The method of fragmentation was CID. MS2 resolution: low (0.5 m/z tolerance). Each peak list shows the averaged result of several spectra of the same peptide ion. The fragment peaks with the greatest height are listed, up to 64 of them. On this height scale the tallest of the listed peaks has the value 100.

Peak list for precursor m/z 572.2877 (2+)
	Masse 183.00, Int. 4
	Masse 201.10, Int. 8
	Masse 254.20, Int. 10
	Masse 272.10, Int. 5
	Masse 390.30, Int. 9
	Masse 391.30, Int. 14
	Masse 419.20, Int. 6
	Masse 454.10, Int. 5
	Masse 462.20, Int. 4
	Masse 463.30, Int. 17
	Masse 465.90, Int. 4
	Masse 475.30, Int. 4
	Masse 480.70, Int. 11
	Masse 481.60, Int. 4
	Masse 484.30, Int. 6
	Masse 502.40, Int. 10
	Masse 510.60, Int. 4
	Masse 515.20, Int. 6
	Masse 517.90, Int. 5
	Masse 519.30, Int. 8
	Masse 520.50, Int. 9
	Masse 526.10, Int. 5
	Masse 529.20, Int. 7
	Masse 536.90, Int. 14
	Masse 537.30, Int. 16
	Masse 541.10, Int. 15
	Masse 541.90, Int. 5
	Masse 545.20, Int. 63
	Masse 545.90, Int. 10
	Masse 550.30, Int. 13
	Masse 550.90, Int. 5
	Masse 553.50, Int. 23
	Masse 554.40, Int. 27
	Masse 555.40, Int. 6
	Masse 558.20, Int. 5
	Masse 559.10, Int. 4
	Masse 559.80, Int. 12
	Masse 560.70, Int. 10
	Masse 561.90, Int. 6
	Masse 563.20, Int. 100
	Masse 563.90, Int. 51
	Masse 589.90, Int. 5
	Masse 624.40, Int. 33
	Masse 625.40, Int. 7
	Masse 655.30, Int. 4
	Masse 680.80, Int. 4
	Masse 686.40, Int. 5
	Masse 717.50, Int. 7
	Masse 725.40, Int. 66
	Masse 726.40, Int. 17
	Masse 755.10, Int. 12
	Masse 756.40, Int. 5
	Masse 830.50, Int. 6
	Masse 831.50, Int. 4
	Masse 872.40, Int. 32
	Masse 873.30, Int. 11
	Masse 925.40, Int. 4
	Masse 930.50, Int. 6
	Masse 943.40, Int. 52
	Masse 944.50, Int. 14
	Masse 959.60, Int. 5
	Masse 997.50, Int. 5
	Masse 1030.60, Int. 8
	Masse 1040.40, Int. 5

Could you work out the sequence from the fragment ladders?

Charge 2+ and m/z 572.2877 put the neutral mass of the precursor at 1142.561 Da.

y ladder (C-terminus first), start = water + proton (19.018):
y? 390.30: +371.28 = a gap, not read here
y? 537.30: +147.00 = F
y? 624.40: +87.10 = S
y? 725.40: +101.00 = T
y? 872.40: +147.00 = F
y? 943.40: +71.00 = A
y? 1030.60: +87.20 = S
From the last y ion up to MH+: 112.97 = L/I

b ladder from the N-terminus, baseline proton = 1.007:
b2 201.10: +200.09 = a gap that may be A + E, or C + P, or L/I + S, or T + V (this step gives no order)
b3 272.10: +71.00 = A
b4 419.20: +147.10 = F
b5 520.50: +101.30 = T
b? 997.50: +477.00 = a gap, not read here
Taking water and the last b ion from MH+ leaves 128.06 = K/Q

b 997.50 plus y 390.30 differs from the neutral mass plus two protons by 243.22 = a gap that may be D + K/Q, or E + N, or G + W, or R + S (this step gives no order)

Sequence with mass gaps: LSAFTSF<243.22>(K/Q). Mass does not tell L from I, so L stands for either.

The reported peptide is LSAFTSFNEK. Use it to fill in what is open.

243.22 = NE (calculated 243.086)
Its calculated mass is 1142.561 Da, and the precursor gives 1142.561.

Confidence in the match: high
Labelled peaks:
183.00,b2-18
201.10,b2
254.20,b3-18
272.10,b3
390.30,y3
391.30,a4
419.20,b4
463.30,y8-18^2+
502.40,b5-18
519.30,y4-18
520.50,b5
537.30,y4
563.20,prec-18^2+
624.40,y5
625.40,y5 isotope
725.40,y6
726.40,y6 isotope
872.40,y7
873.30,y7 isotope
925.40,y8-18
943.40,y8
944.50,y8 isotope
997.50,b9
1030.60,y9